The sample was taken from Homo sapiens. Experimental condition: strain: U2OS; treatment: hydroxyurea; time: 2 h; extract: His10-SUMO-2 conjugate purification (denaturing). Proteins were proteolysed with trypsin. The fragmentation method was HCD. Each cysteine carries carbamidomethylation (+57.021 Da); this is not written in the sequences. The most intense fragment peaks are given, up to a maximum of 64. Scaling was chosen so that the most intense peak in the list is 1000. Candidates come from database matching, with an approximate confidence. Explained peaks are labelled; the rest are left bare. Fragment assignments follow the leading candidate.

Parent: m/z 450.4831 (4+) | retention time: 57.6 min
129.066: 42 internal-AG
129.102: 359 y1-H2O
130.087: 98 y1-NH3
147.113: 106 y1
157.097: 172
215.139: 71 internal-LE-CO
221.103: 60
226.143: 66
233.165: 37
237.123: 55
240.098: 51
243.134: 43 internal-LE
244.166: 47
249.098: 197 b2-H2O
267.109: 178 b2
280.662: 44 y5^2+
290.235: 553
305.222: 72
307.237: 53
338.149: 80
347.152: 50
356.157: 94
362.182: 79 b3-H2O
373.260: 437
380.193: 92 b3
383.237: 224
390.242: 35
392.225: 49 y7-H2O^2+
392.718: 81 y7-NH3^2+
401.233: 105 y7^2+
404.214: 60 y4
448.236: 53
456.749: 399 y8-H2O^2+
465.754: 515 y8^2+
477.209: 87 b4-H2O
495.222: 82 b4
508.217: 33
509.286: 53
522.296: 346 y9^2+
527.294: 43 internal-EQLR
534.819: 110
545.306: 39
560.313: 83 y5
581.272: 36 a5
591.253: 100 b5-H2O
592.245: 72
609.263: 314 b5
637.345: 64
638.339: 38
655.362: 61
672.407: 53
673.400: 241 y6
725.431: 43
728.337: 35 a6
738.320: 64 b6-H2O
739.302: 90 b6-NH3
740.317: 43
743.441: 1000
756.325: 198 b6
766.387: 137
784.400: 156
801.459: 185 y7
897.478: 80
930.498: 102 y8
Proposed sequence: EHIDNFLEQLRAGEK
Conf.: 99%
Could also be: -
Chemical formula: C78H123N23O26
Calculated monoisotopic mass: 1797.9010 Da
Precursor error: +1.3 ppm
Matched intensity: 52%
Protein: Mis18-binding protein 1 (MIS18BP1, Q6P0N0)
Residues: 469-483
Measured neutral mass: 1797.903 Da